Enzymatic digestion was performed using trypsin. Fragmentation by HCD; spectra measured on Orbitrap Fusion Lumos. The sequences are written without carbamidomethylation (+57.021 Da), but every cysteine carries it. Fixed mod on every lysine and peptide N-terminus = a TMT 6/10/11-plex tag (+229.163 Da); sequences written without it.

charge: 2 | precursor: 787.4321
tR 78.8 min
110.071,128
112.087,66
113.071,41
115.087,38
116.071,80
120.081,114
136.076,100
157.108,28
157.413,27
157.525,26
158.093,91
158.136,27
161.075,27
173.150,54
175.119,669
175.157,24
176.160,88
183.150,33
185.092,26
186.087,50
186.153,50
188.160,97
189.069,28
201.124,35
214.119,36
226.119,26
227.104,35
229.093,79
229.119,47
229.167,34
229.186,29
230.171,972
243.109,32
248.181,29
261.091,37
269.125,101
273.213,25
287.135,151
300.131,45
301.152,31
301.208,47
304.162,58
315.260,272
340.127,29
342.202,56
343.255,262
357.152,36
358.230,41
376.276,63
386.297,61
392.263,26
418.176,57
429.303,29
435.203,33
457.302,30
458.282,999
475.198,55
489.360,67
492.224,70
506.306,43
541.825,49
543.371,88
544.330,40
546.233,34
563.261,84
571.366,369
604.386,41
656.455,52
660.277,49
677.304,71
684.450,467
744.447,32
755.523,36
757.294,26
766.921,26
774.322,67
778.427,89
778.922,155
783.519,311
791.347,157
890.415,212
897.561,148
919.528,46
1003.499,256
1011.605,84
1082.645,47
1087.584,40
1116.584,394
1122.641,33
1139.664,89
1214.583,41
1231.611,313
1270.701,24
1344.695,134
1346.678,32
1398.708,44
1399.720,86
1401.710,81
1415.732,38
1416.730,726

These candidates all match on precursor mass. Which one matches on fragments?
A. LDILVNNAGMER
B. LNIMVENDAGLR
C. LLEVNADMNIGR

A, namely LDILVNNAGMER.

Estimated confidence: confident, 99%
Fragment assignments:
imm(R-NH3): 112.087
y1-H2O: 157.108
y1-NH3: 158.093
int GM-CO: 161.075
y1: 175.119
int NA: 186.087
int GM: 189.069
int DI-CO: 201.124
int VN: 214.119
int NN: 229.093
int DI: 229.119
intact tag: 230.171
int NAG: 243.109
int ME: 261.091
y2-NH3: 287.135
int NNA: 300.131
y2: 304.162
a1: 315.260
int DIL: 342.202
b1: 343.255
int NNAG: 357.152
y3-NH3: 418.176
y3: 435.203
b2: 458.282
y4-NH3: 475.198
y4: 492.224
a3: 543.371
y5-NH3: 546.233
y5: 563.261
b3: 571.366
a4: 656.455
y6-NH3: 660.277
y6: 677.304
b4: 684.450
a5: 755.523
y7-NH3: 774.322
prec-H2O^2: 778.427
prec-NH3^2: 778.922
b5: 783.519
y7: 791.347
y8: 890.415
b6: 897.561
y9: 1003.499
b7: 1011.605
b8: 1082.645
y10: 1116.584
b9-NH3: 1122.641
b9: 1139.664
y11-NH3: 1214.583
y11: 1231.611
b10: 1270.701